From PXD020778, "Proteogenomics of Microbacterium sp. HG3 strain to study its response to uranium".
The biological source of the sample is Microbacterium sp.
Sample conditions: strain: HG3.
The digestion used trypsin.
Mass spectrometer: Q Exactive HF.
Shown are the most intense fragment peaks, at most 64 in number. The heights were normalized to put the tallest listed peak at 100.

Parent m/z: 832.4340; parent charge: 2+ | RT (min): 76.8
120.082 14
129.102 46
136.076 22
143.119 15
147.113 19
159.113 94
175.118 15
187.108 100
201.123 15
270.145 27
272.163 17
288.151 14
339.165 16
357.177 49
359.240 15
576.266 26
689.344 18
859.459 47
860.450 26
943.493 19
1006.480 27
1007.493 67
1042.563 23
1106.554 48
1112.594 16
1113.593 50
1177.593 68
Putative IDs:
1) SVTSLAVM[Oxidation]GLLDENAK (fairly confident)
Mods: oxidation on M8; Calculated monoisotopic mass: 1662.8498 Da; Share of listed intensity explained: 56%; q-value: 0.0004; Measured neutral mass: 1662.853 Da; Order taken from the database: S1-V2, S4-V7, G9-L10, D12-A15
Fragment matches: y(1) = 147.113, y(5) = 576.266, y(6) = 689.344, y(8) = 859.459, y(9) = 1006.480, b(2) = 187.108, b(3) = 288.151, y(1)-H2O = 129.102, y(2)-NH3 = 201.123, y(11)-CH4SO = 1112.594, b(3)-H2O = 270.145, b(4)-H2O = 357.177, a(2) = 159.113, int SLA = 272.163